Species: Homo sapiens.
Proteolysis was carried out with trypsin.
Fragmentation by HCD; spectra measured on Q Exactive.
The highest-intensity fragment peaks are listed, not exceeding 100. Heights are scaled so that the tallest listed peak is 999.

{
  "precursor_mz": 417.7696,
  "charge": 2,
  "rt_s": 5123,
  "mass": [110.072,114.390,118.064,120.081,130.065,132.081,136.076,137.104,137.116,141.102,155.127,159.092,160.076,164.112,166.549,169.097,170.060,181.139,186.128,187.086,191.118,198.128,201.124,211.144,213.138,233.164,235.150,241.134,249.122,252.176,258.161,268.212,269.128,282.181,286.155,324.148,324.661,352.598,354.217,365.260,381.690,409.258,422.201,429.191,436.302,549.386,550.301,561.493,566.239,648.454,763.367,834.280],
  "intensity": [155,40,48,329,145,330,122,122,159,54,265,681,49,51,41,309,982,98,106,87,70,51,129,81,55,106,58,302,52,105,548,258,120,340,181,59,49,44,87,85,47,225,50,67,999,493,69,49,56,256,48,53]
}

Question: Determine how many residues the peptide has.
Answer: 7 residues.

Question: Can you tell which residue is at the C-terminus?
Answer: The residue is lysine (K).

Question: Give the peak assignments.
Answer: 155.127 [y(1)], 268.212 [y(2)], 436.302 [y(4)], 549.386 [y(5)], 648.454 [y(6)], 286.155 [b(2)], 137.116 [y(1)-H2O], 258.161 [a(2)], 409.258 [precursor-NH3(2+)], 141.102 [internal-PA-CO], 169.097 [internal-PA], 211.144 [internal-IP], 282.181 [internal-IPA], 159.092 [immonium W]

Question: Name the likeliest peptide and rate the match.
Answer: WVIPALK[Label:13C(6)15N(2)]
How sure: near certain

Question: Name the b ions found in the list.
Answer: b2.

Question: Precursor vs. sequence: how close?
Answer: The error is -1.0 ppm relative to the theoretical m/z of 417.7700.

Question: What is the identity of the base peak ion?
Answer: Ion: y(4). m/z: 436.302. Corresponds to the last 4 residues (PALK), charge 1+.

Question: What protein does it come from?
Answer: Ubiquitin carboxyl-terminal hydrolase 9X (USP9X, Q93008), residues 565 to 571 (shared; other genes: 1).